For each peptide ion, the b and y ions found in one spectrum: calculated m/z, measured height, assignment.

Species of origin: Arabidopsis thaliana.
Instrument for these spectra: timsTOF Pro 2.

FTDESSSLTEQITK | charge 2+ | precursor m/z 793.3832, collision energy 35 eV
```text
489.303 100 "y4"
580.225 69 "b5"
618.346 85 "y5"
719.393 61 "y6"
832.477 73 "y7"
919.509 78 "y8"
1006.542 47 "y9"
1093.573 64 "y10"
1222.616 83 "y11"
1225.522 67 "b11"
1337.643 48 "y12"
```

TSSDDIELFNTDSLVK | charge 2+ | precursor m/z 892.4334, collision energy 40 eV
```text
359.265 50 "y3"
391.146 78 "b4"
446.297 48 "y4"
506.173 74 "b5"
561.324 45 "y5"
619.257 38 "b6"
748.300 83 "b7"
776.415 100 "y7"
861.384 40 "b8"
923.483 61 "y8"
1008.452 46 "b9"
1036.567 45 "y9"
1165.610 68 "y10"
1393.721 43 "y12"
1508.748 31 "y13"
1595.780 30 "y14"
```

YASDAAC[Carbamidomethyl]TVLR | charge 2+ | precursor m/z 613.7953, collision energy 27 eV
```text
235.108 71 "b2"
322.140 58 "b3"
387.271 42 "y3"
437.167 48 "b4"
508.204 61 "b5"
579.241 67 "b6"
648.350 80 "y5"
719.387 85 "y6"
739.272 21 "b7"
790.424 64 "y7"
905.451 100 "y8"
992.483 83 "y9"
1063.520 81 "y10"
```

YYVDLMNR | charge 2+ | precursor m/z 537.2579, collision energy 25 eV
```text
327.134 74 "b2"
420.202 35 "y3"
533.286 21 "y4"
541.229 82 "b4"
648.313 100 "y5"
747.382 87 "y6"
910.445 80 "y7"
```

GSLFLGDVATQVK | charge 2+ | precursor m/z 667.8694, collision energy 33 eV
```text
475.287 25 "y4"
546.325 43 "y5"
645.393 25 "y6"
760.420 54 "y7"
817.441 100 "y8"
930.525 56 "y9"
1077.594 44 "y10"
```

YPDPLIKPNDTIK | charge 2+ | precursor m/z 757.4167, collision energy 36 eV
```text
376.150 77 "b3"
586.287 73 "b5"
687.367 100 "y6"
815.462 93 "y7"
827.466 86 "b7"
928.546 95 "y8"
1138.683 36 "y10"
1254.636 25 "b11"
```

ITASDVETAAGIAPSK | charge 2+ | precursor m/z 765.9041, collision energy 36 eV
```text
331.198 79 "y3"
402.235 42 "y4"
515.319 82 "y5"
572.340 63 "y6"
587.304 85 "b6"
643.377 100 "y7"
714.414 65 "y8"
716.346 54 "b7"
815.462 70 "y9"
817.394 13 "b8"
944.505 73 "y10"
1016.490 32 "b11"
1129.573 44 "b12"
1245.632 44 "y13"
1297.663 56 "b14"
1316.669 28 "y14"
```

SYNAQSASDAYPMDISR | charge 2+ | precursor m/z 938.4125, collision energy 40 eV
```text
436.183 65 "b4"
490.262 49 "y4"
564.241 100 "b5"
621.302 35 "y5"
651.273 58 "b6"
718.355 56 "y6"
722.310 46 "b7"
881.419 64 "y7"
924.369 29 "b9"
952.456 34 "y8"
1067.483 34 "y9"
1154.515 32 "y10"
1158.470 43 "b11"
1225.552 30 "y11"
1312.584 26 "y12"
1511.679 44 "y14"
```